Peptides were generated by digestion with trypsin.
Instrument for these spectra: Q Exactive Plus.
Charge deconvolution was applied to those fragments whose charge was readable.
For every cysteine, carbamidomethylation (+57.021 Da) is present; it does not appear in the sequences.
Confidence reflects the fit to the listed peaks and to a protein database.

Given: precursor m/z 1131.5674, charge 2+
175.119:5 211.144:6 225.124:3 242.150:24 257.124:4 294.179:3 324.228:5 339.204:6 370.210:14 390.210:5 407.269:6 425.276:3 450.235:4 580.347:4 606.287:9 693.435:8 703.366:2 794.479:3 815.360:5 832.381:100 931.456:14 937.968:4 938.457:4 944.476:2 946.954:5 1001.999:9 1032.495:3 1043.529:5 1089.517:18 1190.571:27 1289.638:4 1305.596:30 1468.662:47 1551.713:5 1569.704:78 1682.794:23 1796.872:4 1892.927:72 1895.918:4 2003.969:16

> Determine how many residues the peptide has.
It has 20 residues.

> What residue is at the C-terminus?
Arginine (R).

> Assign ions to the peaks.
{"175.119": "y1 +R", "390.210": "y3 +SQ", "606.287": "y5 +SE", "832.381": "y7 +PE", "931.456": "y8 +V", "1032.495": "y9 +T", "1089.517": "y10 +G", "1190.571": "y11 +T", "1305.596": "y12 +D", "1468.662": "y13 +Y", "1569.704": "y14 +T", "1682.794": "y15 +L", "1892.927": "y17 +PL", "242.150": "b2 +LQ", "370.210": "b3 +Q", "580.347": "b5 +PL", "693.435": "b6 +L", "794.479": "b7 +T", "815.360": "y7-17", "1551.713": "y14-18", "937.968": "y17-18^2", "938.457": "y17-17^2", "2003.969": "y18-17", "1001.999": "y18-18^2", "225.124": "b2-17", "450.235": "b4-17", "211.144": "internal PL", "257.124": "internal QQ", "324.228": "internal PLL", "339.204": "internal QPL", "425.276": "internal PLLT", "703.366": "internal PLLTYD"}

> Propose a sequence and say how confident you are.
  LQQPLLTYDTGTVPESESQR, probability 99%

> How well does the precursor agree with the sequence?
Using the theoretical m/z of 1131.5661, one obtains an error of +1.2 ppm.

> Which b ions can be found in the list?
b2, b3, b5, b6 and b7.

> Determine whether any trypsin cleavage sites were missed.
The peptide contains none.

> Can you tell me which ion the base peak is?
That's y7 at m/z 832.381, in other words the last 7 residues (PESESQR), charge 1+.